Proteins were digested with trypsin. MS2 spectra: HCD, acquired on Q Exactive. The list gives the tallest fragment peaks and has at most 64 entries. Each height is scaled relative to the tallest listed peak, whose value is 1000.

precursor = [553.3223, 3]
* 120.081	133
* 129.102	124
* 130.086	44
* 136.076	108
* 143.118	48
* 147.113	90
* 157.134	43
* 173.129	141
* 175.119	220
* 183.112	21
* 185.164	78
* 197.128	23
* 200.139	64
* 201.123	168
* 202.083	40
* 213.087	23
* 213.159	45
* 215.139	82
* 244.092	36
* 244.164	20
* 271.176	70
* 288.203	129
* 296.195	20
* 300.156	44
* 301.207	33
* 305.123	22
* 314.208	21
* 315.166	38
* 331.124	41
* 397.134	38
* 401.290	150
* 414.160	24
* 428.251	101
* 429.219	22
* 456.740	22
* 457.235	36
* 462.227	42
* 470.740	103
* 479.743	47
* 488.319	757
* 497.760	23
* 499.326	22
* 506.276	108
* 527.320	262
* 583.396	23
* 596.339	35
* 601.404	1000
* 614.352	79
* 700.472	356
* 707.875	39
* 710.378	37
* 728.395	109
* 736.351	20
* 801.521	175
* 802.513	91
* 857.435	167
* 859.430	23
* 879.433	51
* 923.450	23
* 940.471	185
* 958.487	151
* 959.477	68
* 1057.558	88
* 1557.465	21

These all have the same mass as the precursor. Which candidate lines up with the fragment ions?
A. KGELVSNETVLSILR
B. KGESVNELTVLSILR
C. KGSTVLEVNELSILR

Option A: KGELVSNETVLSILR. b and y ions matched in the spectrum: 18 for A, 14 for B and 7 for C.

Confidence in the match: 99%
Peak assignments: 173.129 is int(TV-CO), 175.119 is y1, 183.112 is int(TV-H2O), 185.164 is int(LV-CO), 201.123 is int(TV), 202.083 is int(SN), 213.159 is int(LV), 244.092 is int(NE), 271.176 is y2-NH3, 288.203 is y2, 296.195 is int(TVL-H2O), 300.156 is int(GEL), 301.207 is y5++, 314.208 is int(TVL), 315.166 is b3, 331.124 is int(SNE), 401.290 is y3, 428.251 is b4, 429.219 is b8++, 470.740 is b9-H2O++, 479.743 is b9++, 488.319 is y4, 499.326 is a5, 527.320 is b5, 583.396 is y5-H2O, 596.339 is b6-H2O, 601.404 is y5, 614.352 is b6, 700.472 is y6, 710.378 is b7-H2O, 728.395 is b7, 801.521 is y7, 857.435 is b8, 940.471 is b9-H2O, 958.487 is b9, 1057.558 is b10